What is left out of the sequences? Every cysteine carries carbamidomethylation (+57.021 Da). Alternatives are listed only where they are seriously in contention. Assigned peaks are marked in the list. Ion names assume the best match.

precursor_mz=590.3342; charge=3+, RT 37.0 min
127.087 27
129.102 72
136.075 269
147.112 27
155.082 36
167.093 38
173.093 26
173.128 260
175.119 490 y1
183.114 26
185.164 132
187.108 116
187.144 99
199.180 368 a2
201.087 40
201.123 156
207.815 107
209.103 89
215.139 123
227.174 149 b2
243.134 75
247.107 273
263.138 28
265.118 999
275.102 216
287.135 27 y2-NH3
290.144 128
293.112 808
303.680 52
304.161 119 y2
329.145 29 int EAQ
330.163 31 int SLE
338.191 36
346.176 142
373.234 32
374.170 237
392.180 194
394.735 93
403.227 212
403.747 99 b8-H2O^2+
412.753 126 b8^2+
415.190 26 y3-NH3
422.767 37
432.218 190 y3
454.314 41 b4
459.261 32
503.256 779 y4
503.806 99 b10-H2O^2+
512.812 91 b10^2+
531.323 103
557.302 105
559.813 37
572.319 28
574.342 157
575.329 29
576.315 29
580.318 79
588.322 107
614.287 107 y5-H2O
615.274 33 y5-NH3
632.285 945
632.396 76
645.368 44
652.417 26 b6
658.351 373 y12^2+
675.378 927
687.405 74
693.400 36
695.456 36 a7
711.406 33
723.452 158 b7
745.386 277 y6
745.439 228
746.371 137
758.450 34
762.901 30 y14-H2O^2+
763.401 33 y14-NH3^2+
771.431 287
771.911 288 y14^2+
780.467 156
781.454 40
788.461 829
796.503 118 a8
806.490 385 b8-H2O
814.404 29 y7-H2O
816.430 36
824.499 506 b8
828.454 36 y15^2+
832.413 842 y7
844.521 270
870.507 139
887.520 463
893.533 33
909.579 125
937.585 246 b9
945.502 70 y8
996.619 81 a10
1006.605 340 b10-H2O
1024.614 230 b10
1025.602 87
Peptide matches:
1) LLARPTATLSLEAQER - 0.99
PTMs: none
Molecular formula: C76H133N23O25
Theoretical neutral mass: 1767.9843 Da
Precursor error: -2.0 ppm
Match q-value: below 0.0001
Neutral mass: 1767.981 Da
Stretches of unproven order: A3-R4, P5-T6, L11-E12

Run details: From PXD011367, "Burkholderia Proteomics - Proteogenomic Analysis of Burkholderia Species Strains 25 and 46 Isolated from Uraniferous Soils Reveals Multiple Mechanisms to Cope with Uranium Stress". Derived from Burkholderia sp. H5.7(2011). Conditions of this sample: strain: SRS-46; genome: SAMN08567954; material: cells; treatment: untreated (no uranium); dose: 0 µM uranium; time: 1 day; medium: 4 M medium with 0.04% yeast extract. The enzyme used for digestion was trypsin. The mass spectrometer was Q Exactive.